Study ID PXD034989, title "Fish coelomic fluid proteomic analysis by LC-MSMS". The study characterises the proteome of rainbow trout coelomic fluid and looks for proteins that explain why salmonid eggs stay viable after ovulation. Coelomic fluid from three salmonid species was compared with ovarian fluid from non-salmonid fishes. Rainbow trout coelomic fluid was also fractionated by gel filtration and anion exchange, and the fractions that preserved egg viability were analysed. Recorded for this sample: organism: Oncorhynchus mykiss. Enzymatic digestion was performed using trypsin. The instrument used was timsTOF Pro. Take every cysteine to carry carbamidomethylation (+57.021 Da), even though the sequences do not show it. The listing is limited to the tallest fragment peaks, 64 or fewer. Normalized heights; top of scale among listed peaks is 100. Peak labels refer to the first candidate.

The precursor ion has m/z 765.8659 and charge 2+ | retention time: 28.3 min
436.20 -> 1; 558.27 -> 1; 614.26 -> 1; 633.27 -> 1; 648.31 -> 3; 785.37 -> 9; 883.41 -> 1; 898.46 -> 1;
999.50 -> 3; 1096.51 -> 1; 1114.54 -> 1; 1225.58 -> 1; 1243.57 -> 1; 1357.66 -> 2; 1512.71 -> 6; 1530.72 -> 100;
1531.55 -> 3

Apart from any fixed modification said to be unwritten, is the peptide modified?
The answer is no.

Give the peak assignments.
633.27	b6
648.31	y5
785.37	y6
883.41	b8
898.46	y7
999.50	y8
1096.51	b10
1114.54	y9
1225.58	b11
1243.57	y10
1530.72	precursor

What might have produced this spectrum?
SSLEDTLHNVEMR (high)

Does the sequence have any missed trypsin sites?
None were missed.